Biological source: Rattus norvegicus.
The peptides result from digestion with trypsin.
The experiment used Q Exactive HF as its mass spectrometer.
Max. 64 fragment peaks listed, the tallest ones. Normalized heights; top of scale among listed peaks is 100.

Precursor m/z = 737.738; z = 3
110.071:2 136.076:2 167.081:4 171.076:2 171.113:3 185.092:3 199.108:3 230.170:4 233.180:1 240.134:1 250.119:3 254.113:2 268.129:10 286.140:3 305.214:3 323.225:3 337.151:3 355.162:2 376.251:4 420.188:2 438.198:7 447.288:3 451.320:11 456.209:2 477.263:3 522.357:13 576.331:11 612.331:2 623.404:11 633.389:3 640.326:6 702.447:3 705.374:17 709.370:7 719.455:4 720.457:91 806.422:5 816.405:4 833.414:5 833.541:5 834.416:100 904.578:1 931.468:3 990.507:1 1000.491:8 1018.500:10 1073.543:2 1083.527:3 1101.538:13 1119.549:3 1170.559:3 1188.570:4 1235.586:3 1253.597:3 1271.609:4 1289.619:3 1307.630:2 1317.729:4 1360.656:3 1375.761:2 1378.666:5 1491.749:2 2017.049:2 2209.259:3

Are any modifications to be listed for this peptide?
The answer is yes: a TMTpro tag on the N-terminus and a TMTpro tag on K16.

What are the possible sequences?
  [TMTpro]-AAEEEPSTSTAIPTAK[TMTpro] | near certain

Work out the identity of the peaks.
167.081 internal PS-H2O, 171.113 internal PT-CO, 185.092 internal PS, 199.108 internal PT, 268.129 internal PST-H2O, 286.140 internal PST, 305.214 whole tag, 376.251 b1, 447.288 b2, 451.320 y1, 522.357 y2, 576.331 b3, 623.404 y3, 702.447 y4-H2O, 705.374 b4, 720.457 y4, 806.422 a5, 816.405 b5-H2O, 833.541 y5, 834.416 b5, 904.578 y6, 931.468 b6, 990.507 a7, 1000.491 b7-H2O, 1018.500 b7, 1101.538 b8-H2O, 1119.549 b8, 1188.570 b9-H2O, 1289.619 b10-H2O, 1307.630 b10, 1360.656 b11-H2O, 1378.666 b11, 1491.749 b12

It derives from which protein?
RING-type E3 ubiquitin-protein ligase PPIL2 (Ppil2, A6JSN3), residues 493 to 508.

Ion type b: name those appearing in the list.
b1, b2, b3, b4, b5, b6, b7, b8, b10, b11 and b12.

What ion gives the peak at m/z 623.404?
The ion observed at m/z 623.404 is y3. It represents the last 3 residues (TAK), charge 1+.